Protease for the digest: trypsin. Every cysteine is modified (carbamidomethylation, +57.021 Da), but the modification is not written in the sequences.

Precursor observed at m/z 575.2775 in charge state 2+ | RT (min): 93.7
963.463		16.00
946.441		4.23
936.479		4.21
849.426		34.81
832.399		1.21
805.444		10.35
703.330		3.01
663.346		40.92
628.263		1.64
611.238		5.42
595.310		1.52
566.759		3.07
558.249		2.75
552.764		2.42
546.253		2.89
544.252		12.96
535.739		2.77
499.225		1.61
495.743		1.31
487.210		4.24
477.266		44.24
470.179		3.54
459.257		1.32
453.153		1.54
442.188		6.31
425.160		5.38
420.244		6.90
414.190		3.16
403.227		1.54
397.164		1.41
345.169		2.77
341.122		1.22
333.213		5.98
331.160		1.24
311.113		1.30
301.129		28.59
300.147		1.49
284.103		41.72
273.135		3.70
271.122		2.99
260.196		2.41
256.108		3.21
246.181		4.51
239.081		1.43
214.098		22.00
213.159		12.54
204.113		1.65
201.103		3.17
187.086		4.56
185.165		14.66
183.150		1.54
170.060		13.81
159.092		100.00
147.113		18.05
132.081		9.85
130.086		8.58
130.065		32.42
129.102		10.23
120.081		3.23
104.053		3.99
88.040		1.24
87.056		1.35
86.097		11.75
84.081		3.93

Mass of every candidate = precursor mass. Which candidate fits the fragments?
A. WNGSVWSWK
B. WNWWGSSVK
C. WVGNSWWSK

B = WNWWGSSVK. Ion matches (b and y): 5 for A, 10 for B and 3 for C.

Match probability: 0.99
Peak annotations: {"84.081": "K-NH3 immonium", "87.056": "N immonium", "129.102": "y_1-H2O+", "130.086": "y_1-NH3+", "147.113": "y_1+", "159.092": "W immonium", "246.181": "y_2+", "273.135": "a_2+", "284.103": "b_2-NH3+", "301.129": "b_2+", "331.160": "int. GSSV", "333.213": "y_3+", "420.244": "y_4+", "459.257": "y_5-H2O+", "470.179": "b_3-NH3+", "477.266": "y_5+", "487.210": "b_3+", "566.759": "parent-NH3++", "663.346": "y_6+", "832.399": "y_7-NH3+", "849.426": "y_7+", "946.441": "y_8-NH3+", "963.463": "y_8+"}